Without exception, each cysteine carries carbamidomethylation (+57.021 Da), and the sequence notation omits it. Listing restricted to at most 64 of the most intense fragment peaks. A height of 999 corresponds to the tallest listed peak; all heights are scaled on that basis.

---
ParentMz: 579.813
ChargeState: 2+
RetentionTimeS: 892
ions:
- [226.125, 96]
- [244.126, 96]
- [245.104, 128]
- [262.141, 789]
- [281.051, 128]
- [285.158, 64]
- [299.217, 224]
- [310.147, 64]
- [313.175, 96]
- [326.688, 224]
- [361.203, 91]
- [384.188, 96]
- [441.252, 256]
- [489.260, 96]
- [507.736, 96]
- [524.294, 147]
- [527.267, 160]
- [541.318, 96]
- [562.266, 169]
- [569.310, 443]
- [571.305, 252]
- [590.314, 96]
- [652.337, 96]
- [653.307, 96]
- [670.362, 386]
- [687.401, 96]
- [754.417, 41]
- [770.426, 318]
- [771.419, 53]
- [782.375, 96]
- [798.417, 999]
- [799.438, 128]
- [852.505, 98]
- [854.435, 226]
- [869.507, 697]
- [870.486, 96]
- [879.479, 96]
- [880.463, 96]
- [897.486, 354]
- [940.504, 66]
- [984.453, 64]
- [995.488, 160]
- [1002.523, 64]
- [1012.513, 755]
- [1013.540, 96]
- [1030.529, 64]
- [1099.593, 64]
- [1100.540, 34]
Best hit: RGINQTQVDK [almost certain]
PTMs: none
Formula: C47H83N17O17
Backbone bonds with an ion: 7 of 9
Stretches of unproven order: G2-N4
Assigned peaks:
b7: 798.417
y2: 262.141
b9: 1012.513
b5: 569.310
b6: 670.362
b8: 897.486
a7: 770.426
b4: 441.252
prec-NH3++: 571.305
a3: 299.217
b9-NH3: 995.488
y2-H2O: 244.126
y4: 489.260
a5: 541.318
y5: 590.314
b6-H2O: 652.337
b8-H2O: 879.479
b8-NH3: 880.463
y3: 361.203
b5++: 285.158
y9: 1002.523

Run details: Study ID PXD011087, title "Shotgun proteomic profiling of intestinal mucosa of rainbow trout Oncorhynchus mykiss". Derived from Oncorhynchus mykiss. Cleavage enzyme: trypsin. Instrument used: TripleTOF 5600.